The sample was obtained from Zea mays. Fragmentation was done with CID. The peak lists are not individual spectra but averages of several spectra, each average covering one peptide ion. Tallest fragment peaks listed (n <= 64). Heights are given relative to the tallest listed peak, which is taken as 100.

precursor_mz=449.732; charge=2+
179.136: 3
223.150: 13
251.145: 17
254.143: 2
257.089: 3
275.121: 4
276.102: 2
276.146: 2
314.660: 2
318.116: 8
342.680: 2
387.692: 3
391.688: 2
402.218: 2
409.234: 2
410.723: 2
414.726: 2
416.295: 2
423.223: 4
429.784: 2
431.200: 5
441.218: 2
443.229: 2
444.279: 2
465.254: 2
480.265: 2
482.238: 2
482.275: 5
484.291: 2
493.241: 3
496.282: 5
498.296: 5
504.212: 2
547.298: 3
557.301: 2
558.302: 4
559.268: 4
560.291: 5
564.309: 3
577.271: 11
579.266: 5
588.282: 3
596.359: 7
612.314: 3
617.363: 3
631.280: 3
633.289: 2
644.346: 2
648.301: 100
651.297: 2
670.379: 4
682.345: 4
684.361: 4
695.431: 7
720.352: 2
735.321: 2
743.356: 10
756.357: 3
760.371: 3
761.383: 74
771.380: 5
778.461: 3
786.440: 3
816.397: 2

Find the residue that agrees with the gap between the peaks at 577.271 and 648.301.
With a residue mass of 71.037, alanine (A) matches the gap of 71.030.

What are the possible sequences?
HLAELC[+57.0215]R (almost certain)

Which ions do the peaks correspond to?
- 577.271: y4
- 648.301: y5
- 761.383: y6
- 251.145: b2
- 564.309: b5
- 318.116: y2-17
- 431.200: y3-17
- 631.280: y5-17
- 223.150: a2

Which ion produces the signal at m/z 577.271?
You are looking at y4 at m/z 577.271, which corresponds to the last 4 residues (ELCR), charge 1+.

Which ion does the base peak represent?
The m/z 648.301 peak is y5, meaning the last 5 residues (AELCR), charge 1+.

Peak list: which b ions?
b2 and b5.